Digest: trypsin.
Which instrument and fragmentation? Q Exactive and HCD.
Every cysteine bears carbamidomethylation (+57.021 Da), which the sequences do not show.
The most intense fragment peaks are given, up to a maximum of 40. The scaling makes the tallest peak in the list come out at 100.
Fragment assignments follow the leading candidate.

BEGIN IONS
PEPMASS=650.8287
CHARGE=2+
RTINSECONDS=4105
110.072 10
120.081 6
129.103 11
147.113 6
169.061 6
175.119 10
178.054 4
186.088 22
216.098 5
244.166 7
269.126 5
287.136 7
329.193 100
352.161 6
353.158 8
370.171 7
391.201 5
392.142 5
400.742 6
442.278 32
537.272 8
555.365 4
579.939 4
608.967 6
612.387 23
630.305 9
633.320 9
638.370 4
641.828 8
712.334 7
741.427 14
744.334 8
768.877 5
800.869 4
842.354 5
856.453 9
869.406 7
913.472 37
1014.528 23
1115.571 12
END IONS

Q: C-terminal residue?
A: Arginine, R.

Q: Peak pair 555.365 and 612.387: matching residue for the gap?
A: The match is glycine (G): gap 57.022, residue mass 57.021.

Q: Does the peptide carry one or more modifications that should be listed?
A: The answer is no.

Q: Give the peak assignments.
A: 169.061 = b2-NH3; 175.119 = y1; 186.088 = b2; 216.098 = internal-NT; 269.126 = b3-H2O; 287.136 = b3; 329.193 = y3; 370.171 = b4-H2O; 442.278 = y4; 555.365 = y5; 612.387 = y6; 641.828 = p-H2O++; 741.427 = y7; 842.354 = b9-NH3; 856.453 = y8; 913.472 = y9; 1014.528 = y10; 1115.571 = y11

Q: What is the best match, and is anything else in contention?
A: {"ANTTGDEGIIPGR": "99%"}

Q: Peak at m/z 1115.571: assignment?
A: m/z: 1115.571 | Ion: y11 | Description: the last 11 residues (TTGDEGIIPGR), charge 1+

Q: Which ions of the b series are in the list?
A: b2 and b3.